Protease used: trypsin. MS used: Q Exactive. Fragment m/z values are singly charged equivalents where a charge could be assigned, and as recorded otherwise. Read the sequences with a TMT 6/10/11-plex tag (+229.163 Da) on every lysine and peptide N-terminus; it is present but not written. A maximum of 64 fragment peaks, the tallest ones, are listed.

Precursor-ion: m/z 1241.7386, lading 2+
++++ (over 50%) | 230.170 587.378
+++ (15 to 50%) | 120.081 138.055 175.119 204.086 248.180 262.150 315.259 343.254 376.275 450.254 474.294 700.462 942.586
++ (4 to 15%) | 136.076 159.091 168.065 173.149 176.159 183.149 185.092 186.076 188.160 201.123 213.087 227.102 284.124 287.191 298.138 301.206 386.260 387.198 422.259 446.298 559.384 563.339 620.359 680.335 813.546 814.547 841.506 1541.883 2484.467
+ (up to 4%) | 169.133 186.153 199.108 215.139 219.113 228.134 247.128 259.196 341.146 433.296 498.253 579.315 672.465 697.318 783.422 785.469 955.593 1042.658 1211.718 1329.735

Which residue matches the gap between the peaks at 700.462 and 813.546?
The peaks are 113.084 apart, matching leucine or isoleucine (L/I) with residue mass 113.084.

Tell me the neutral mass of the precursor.
2481.463 Da, where the mass equals 2 times (m/z − 1.00728).

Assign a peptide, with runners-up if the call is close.
1) LMLLLEVISGETLPKPDR: 99%

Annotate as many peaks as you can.
230.170: whole tag, 587.378: b3, 474.294: b2, 700.462: b4, 343.254: b1, 175.119: y1, 942.586: b6, 315.259: a1, 559.384: a3, 387.198: y3, 841.506: y5, 813.546: b5, 446.298: a2, 672.465: a4